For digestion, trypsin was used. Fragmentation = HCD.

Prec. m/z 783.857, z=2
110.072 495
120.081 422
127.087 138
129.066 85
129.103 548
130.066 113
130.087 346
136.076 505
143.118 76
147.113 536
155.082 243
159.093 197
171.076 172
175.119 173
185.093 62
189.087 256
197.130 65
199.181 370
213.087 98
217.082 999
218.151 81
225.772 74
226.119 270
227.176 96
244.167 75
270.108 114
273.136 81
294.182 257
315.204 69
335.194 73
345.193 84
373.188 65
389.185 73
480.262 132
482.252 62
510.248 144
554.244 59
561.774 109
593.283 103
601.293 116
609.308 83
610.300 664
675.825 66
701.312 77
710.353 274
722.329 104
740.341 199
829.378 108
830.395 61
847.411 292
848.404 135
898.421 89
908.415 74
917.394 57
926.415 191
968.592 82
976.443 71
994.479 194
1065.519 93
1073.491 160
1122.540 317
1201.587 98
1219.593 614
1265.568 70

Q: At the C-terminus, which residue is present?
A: The residue is lysine (K).

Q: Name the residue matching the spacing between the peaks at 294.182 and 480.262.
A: The gap is 186.080, which matches tryptophan (W), residue mass 186.079.

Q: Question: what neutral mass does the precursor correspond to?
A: Evaluating 2 × (m/z − 1.00728) gives 1565.699 Da.

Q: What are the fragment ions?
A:
147.113,y1+
294.182,y2+
480.262,y3+
609.308,y4+
710.353,y5+
847.411,y6+
994.479,y7+
1065.519,y8+
1122.540,y9+
561.774,y9++
1219.593,y10+
610.300,y10++
675.825,y11++
217.082,b2+
129.103,y1-H2O+
130.087,y1-NH3+
1201.587,y10-H2O+
601.293,y10-H2O++
189.087,a2+
127.087,internal PG-CO
129.066,internal GA
155.082,internal PG
226.119,internal PGA
373.188,internal PGAF
510.248,internal PGAFH
110.072,imm. H
120.081,imm. F
159.093,imm. W

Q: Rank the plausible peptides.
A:
* TDMPGAFHTEWFK | 99%

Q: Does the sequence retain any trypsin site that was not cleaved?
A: Zero.

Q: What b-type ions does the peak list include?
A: b2.

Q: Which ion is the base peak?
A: mz=217.082; ion=b2+; description=the first 2 residues (TD), charge 1+

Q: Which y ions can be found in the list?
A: y1, y2, y3, y4, y5, y6, y7, y8, y9, y10 and y11.